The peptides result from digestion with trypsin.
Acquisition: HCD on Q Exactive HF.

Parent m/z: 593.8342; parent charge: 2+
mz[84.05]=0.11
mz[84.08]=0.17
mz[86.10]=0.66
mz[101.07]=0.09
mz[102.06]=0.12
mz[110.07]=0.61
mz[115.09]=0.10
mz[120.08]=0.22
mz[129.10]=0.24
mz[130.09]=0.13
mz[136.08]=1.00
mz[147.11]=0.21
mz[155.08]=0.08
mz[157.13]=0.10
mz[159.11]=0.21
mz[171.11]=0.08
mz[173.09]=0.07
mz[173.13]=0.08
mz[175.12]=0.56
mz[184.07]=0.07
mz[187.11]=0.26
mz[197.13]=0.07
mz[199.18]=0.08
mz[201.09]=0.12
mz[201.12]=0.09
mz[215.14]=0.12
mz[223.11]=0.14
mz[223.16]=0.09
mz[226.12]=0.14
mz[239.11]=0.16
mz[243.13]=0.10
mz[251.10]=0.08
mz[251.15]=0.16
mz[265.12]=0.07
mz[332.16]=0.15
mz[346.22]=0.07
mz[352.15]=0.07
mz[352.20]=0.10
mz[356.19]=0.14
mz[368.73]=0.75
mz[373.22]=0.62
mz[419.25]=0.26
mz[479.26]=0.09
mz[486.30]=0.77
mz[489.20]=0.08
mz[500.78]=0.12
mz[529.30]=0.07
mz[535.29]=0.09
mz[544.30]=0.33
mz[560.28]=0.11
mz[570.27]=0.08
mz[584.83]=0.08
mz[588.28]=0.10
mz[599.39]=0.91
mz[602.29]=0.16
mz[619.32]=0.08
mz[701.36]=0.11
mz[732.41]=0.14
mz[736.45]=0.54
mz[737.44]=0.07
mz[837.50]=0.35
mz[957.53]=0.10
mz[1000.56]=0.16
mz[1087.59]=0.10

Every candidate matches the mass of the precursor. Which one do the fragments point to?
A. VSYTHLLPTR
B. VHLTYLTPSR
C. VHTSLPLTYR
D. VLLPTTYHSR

A, namely VSYTHLLPTR. Per candidate, the matched b and y ions number 15 for A, 3 for B, 3 for C and 4 for D.

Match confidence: very high
Fragment assignments: 86.10 = imm(L/I), 110.07 = imm(H), 136.08 = imm(Y), 159.11 = a2, 175.12 = y1, 187.11 = b2, 223.11 = internal SY-CO, 223.16 = internal HL-CO, 239.11 = internal TH, 251.10 = internal SY, 251.15 = internal HL, 265.12 = internal YT, 332.16 = b3-H2O, 352.15 = internal SYT, 352.20 = internal THL, 356.19 = y3-NH3, 368.73 = y6(2+), 373.22 = y3, 419.25 = y7(2+), 486.30 = y4, 500.78 = y8(2+), 535.29 = y9-H2O(2+), 544.30 = y9(2+), 560.28 = a5, 570.27 = b5-H2O, 584.83 = prec-H2O(2+), 588.28 = b5, 599.39 = y5, 701.36 = b6, 736.45 = y6, 837.50 = y7, 1000.56 = y8, 1087.59 = y9